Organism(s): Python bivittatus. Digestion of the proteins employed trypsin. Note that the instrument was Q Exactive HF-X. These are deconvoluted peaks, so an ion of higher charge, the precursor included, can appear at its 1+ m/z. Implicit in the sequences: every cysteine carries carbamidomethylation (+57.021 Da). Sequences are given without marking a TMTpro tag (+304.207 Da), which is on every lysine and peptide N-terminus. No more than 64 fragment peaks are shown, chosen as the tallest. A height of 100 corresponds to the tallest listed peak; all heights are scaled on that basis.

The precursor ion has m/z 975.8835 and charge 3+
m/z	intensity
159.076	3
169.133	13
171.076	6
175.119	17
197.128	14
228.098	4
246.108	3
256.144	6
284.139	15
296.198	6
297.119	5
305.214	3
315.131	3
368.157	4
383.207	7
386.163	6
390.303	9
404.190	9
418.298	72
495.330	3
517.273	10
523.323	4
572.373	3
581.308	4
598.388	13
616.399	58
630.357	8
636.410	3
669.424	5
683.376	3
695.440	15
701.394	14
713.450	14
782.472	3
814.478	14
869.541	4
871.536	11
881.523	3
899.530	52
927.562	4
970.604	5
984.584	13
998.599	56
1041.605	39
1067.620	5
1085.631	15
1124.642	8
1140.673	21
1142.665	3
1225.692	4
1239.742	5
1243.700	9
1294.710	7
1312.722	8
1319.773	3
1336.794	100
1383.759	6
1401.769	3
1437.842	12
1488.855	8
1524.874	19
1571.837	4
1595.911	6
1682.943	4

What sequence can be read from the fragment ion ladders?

Since the precursor at m/z 975.8835 has charge 3+, its neutral mass is 2924.629 Da.

With water plus a proton (19.018) as the starting point, the y ladder from the C-terminus reads:
y1 175.119: +156.101 = R
y3 404.190: +229.071 = a gap that may be D + N (this step gives no order)
y4 517.273: +113.083 = L/I
y5 630.357: +113.084 = L/I
y6 701.394: +71.037 = A
y7 814.478: +113.084 = L/I
y8 927.562: +113.084 = L/I
y9 984.584: +57.022 = G
y10 1041.605: +57.021 = G
y11 1140.673: +99.068 = V
y12 1239.742: +99.069 = V
y13 1336.794: +97.052 = P
y14 1437.842: +101.048 = T
y15 1524.874: +87.032 = S
y16 1595.911: +71.037 = A
y17 1682.943: +87.032 = S
From: last y ion; to: whole peptide (MH+); difference: 1242.69 = residues left unassigned

Start at 1.007 (a proton) and follow the b series from the N-terminus:
b1 418.298: +417.291 = L/I with the terminal +304.21
b3 616.399: +198.101 = a gap that may be P + T (this step gives no order)
b4 713.450: +97.051 = P
b5 899.530: +186.080 = W
b6 998.599: +99.069 = V
b7 1085.631: +87.032 = S
b9 1243.700: +158.069 = a gap that may be A + S, or G + T (this step gives no order)
b11 1401.769: +158.069 = a gap that may be A + S, or G + T (this step gives no order)

Sequence with mass gaps: L[198.101 Da]PWVS[158.069 Da]SASTPVVGGLLALL[229.071 Da]R. Any L could be I.

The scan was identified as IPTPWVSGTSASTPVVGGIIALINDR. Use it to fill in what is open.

198.101 = PT (calculated 198.100)
158.069 = GT (calculated 158.069)
229.071 = ND (calculated 229.070)
Its calculated mass is 2924.630 Da, and the precursor gives 2924.629.

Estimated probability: 99%
What each peak is: 159.08 internal GT | 169.13 internal PV-CO | 175.12 y1+ | 197.13 internal PV | 228.10 internal SGT-H2O | 246.11 internal SGT | 256.14 internal PW-CO | 284.14 internal PW | 296.20 internal PVV | 305.21 tag ion | 383.21 internal PWV | 390.30 a1+ | 404.19 y3+ | 418.30 b1+ | 517.27 y4+ | 523.32 internal PVVGGI | 581.31 internal PTPWV | 598.39 b3-H2O+ | 616.40 b3+ | 630.36 y5+ | 695.44 b4-H2O+ | 701.39 y6+ | 713.45 b4+ | 814.48 y7+ | 871.54 a5+ | 881.52 b5-H2O+ | 899.53 b5+ | 927.56 y8+ | 970.60 a6+ | 984.58 y9+ | 998.60 b6+ | 1041.61 y10+ | 1067.62 b7-H2O+ | 1085.63 b7+ | 1124.64 b8-H2O+ | 1140.67 y11+ | 1225.69 b9-H2O+ | 1239.74 y12+ | 1243.70 b9+ | 1312.72 b10-H2O+ | 1319.77 y13-NH3+ | 1336.79 y13+ | 1383.76 b11-H2O+ | 1401.77 b11+ | 1437.84 y14+ | 1524.87 y15+ | 1571.84 b13-H2O+ | 1595.91 y16+ | 1682.94 y17+